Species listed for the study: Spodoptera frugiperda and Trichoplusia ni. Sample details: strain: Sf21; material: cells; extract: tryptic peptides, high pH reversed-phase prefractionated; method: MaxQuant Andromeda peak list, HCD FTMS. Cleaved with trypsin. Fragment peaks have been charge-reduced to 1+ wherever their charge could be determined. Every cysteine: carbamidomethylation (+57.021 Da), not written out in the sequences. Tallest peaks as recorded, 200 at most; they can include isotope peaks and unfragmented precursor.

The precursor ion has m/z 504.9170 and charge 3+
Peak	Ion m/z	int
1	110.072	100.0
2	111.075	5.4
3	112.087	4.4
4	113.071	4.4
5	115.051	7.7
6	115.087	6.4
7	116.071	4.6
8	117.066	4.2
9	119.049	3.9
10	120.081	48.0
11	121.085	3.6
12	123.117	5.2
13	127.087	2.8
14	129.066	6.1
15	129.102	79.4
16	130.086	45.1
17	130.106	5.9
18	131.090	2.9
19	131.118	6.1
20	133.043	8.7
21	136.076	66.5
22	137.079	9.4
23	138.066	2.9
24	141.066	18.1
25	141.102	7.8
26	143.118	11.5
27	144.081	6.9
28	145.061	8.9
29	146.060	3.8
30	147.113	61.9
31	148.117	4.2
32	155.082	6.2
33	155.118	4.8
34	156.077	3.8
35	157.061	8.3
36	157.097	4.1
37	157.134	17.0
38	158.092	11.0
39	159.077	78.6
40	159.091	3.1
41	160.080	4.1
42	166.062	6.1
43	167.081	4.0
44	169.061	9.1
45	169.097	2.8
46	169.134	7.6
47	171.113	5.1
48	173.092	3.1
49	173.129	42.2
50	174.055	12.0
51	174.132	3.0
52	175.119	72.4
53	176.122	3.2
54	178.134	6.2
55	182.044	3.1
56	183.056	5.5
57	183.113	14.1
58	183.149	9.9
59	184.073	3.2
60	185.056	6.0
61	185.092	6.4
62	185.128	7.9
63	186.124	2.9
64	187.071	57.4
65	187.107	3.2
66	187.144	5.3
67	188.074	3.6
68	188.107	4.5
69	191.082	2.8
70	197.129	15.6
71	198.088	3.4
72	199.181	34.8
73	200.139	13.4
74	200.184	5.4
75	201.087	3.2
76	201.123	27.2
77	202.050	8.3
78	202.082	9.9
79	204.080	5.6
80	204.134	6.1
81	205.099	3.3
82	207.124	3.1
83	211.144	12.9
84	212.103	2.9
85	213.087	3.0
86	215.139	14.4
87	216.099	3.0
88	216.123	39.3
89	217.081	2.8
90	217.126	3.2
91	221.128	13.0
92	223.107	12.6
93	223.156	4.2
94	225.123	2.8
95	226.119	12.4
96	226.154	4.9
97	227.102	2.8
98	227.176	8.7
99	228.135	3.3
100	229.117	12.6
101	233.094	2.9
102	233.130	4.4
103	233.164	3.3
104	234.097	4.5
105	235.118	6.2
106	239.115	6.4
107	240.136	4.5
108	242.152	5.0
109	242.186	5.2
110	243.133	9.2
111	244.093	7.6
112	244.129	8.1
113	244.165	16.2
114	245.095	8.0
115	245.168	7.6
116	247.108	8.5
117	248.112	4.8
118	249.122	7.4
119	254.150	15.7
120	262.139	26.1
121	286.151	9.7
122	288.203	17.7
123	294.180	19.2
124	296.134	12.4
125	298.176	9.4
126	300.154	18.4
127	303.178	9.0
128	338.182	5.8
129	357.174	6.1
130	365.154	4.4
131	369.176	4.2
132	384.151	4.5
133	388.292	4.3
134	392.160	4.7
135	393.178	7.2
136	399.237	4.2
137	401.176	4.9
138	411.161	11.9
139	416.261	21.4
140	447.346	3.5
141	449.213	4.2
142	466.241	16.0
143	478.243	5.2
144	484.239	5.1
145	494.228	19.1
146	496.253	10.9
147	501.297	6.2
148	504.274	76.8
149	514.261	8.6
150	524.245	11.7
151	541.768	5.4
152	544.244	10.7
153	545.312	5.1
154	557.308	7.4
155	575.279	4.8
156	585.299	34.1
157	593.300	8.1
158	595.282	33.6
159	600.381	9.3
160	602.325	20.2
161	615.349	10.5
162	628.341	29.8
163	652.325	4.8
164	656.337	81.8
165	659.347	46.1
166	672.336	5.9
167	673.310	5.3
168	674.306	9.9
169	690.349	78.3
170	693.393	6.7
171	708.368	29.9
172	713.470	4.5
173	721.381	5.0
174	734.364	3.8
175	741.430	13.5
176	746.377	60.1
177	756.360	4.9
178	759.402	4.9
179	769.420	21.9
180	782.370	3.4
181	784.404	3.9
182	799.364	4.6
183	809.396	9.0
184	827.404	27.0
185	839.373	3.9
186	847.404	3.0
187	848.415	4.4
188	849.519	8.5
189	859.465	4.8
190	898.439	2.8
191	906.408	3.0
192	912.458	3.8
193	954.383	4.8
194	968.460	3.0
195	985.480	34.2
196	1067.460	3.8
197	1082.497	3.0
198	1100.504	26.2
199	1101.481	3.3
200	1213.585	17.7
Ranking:
1) DAILDGTHPVTMDK (0.99)
Theoretical neutral mass: 1511.7290 Da
Precursor error: +0.1 ppm
Backbone bonds with an ion: 11 of 13
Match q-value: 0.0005
Observed mass: 1511.729 Da
Residues the ladder does not order: D1-A2, G6-T7
Fragment assignments: 110.072 is Imm-H | 111.075 is Imm-H isotope | 129.102 is y1-H2O | 130.086 is y1-NH3 | 130.106 is y1-H2O isotope | 131.090 is y1-NH3 isotope | 147.113 is y1 | 148.117 is y1 isotope | 159.077 is a2 | 160.080 is a2 isotope | 169.061 is b2-H2O | 187.071 is b2 | 188.074 is b2 isotope | 244.129 is y2-H2O | 262.139 is y2 | 296.134 is GTH internal | 298.176 is PVT internal | 300.154 is b3 | 393.178 is y3 | 411.161 is DGTH internal | 484.239 is y9-H2O^2 | 494.228 is y4 | 544.244 is PVTMD internal | 575.279 is y5-H2O | 593.300 is y5 | 672.336 is y6-H2O | 690.349 is y6 | 809.396 is y7-H2O | 827.404 is y7 | 968.460 is y9-NH3 | 985.480 is y9 | 1082.497 is y10-H2O | 1100.504 is y10 | 1213.585 is y11